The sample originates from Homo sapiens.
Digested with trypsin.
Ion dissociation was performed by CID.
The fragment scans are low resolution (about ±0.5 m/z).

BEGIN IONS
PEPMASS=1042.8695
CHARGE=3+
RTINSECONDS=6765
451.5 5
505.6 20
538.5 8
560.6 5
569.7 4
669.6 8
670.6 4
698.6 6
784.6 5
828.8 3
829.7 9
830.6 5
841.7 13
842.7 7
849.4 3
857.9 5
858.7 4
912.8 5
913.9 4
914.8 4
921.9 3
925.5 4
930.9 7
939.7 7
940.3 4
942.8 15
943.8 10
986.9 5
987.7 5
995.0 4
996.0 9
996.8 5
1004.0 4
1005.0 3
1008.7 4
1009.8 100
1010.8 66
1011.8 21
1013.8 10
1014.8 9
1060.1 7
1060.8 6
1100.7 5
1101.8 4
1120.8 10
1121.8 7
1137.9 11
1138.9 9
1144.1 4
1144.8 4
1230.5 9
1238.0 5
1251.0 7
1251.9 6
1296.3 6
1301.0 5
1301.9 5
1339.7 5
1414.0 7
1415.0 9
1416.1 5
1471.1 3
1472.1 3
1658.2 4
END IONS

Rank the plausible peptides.
NRQEGLMIASSLLNEGYLQPAGDMSK(tmtpro)
Est. probability: 99%

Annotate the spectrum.
1009.8 y7, 1010.8 y7 iso1, 505.6 y7^2+, 942.8 b8, 841.7 y5, 1137.9 y8, 943.8 b8 iso1, 1120.8 y8-17, 1013.8 b9, 829.7 b7, 1138.9 y8 iso1, 538.5 y2, 669.6 y3, 1251.0 y9, 1121.8 y8-17 iso1, 842.7 y5 iso1, 1251.9 y9 iso1, 698.6 b6, 1301.0 b12, 451.5 y1, 1301.9 b12 iso1, 830.6 b7 iso1, 912.8 y6, 1100.7 b10, 784.6 y4, 569.7 y8^2+, 1144.1 b21^2+, 670.6 y3 iso1, 1101.8 b10 iso1, 1472.1 y11 iso1, 1471.1 y11

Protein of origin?
Pleckstrin (PLEK, P08567), residues 173 to 198.

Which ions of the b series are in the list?
b6, b7, b8, b9, b10, b12 and b21.

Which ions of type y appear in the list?
y1, y2, y3, y4, y5, y6, y7, y8, y9 and y11.